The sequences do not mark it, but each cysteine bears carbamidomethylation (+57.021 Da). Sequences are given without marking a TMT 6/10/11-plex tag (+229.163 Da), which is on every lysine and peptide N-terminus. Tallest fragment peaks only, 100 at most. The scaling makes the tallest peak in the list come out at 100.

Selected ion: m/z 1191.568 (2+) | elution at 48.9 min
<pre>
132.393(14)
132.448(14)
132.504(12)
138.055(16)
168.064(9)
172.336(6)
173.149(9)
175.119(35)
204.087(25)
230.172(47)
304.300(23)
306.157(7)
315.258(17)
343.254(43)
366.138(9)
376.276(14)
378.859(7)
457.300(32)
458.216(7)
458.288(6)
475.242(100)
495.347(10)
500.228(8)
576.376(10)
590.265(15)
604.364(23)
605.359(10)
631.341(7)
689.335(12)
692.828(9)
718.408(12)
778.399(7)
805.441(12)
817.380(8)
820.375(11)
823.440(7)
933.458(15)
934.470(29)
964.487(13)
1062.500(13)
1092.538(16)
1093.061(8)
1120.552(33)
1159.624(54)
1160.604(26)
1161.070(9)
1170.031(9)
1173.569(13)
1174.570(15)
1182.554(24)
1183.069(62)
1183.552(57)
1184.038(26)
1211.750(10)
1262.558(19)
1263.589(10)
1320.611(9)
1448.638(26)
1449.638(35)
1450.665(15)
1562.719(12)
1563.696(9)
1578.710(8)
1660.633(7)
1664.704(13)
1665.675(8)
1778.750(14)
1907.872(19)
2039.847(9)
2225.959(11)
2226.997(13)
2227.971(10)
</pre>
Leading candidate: LNFNSEGEAEELMVDNWR (99%)
Monoisotopic mass: 2381.1161 Da; Explained intensity: 55%; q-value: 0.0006; Protein: Carbonic anhydrase 2 (Ca2, P27139); Residues: 228-245; Taxon: Rattus norvegicus; Precursor neutral mass: 2381.121 Da
Peak annotations: y3 475.24 | prec-NH3++ 1183.07 | intact tag 230.17 | b1 343.25 | y1 175.12 | y12 13C 1449.64 | b8 1120.55 | b2 457.30 | b6 934.47 | y12 1448.64 | prec-H2O++ 1182.55 | b3 604.36 | b15 1907.87 | a1 315.26 | y7 933.46 | b9-NH3 1174.57 | y4 590.27 | y15 1778.75 | b9-H2O 1173.57 | y14 1664.70 | y8 1062.50 | b4 718.41 | y5 689.34 | b5 805.44 | y6 820.38 | a3 576.38 | b10 1320.61 | y17 2039.85 | y3-NH3 458.22

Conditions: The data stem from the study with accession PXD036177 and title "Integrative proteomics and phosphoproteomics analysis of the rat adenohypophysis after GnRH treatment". The sample under study is from Rattus norvegicus. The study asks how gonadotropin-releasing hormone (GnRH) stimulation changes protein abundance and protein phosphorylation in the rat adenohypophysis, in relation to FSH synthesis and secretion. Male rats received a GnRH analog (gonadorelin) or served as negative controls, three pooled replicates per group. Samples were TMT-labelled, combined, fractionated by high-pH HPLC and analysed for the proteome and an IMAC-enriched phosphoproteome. Sample details: material: adenohypophysis; multiplexed conditions: negative control and GnRH (gonadorelin) treated. The protein sample was treated with trypsin for digestion. Recorded with HCD fragmentation (instrument: Q Exactive HF).